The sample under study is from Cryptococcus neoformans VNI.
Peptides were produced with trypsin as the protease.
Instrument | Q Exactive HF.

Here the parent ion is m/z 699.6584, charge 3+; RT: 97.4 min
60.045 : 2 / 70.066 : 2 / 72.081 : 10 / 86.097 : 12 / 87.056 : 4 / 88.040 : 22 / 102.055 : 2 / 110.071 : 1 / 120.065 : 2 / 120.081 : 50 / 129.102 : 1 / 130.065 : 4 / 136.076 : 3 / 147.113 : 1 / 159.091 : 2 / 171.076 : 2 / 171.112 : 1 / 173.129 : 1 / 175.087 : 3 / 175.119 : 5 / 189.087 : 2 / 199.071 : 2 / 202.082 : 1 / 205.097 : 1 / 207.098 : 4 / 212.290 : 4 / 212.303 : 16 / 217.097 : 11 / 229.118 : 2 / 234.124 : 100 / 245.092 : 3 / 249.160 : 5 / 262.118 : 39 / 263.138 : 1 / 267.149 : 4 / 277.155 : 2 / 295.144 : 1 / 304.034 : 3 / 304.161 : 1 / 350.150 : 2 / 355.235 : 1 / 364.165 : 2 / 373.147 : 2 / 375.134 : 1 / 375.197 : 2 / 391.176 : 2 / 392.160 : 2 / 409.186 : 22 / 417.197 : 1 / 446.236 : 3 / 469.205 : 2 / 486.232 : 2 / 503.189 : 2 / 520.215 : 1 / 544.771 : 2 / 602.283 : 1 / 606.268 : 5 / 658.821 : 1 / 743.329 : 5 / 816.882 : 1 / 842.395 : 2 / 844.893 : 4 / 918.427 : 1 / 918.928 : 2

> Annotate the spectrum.
175.119,y1 +R
304.161,y2 +E
375.197,y3 +A
446.236,y4 +A
606.268,y5 +C[Carbamidomethyl]
743.329,y6 +H
842.395,y7 +V
544.771,y9^2 +FV
602.283,y10^2 +D
658.821,y11^2 +I
844.893,y15^2
918.427,y16^2 +F
262.118,b2 +NF
409.186,b3 +F
245.092,b2-17
391.176,b3-18
392.160,b3-17
87.056,a1
234.124,a2
202.082,SN internal
205.097,FG internal
229.118,ID internal
267.149,FF-28 internal
295.144,FF internal
373.147,GSNN internal
60.045,immonium S
72.081,immonium V
86.097,immonium L/I
88.040,immonium D
102.055,immonium E
110.071,immonium H
120.081,immonium F
918.928,y16^2 iso1

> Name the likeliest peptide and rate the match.
  NFFGSNNIDFVVHC[Carbamidomethyl]AAER: firm

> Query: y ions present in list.
y1, y2, y3, y4, y5, y6, y7, y9, y10, y11, y15 and y16.

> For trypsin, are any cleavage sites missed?
Missed cleavages: none.

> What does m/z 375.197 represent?
The identity of the m/z 375.197 peak is y3: the last 3 residues (AER), charge 1+.

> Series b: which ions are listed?
b2 and b3.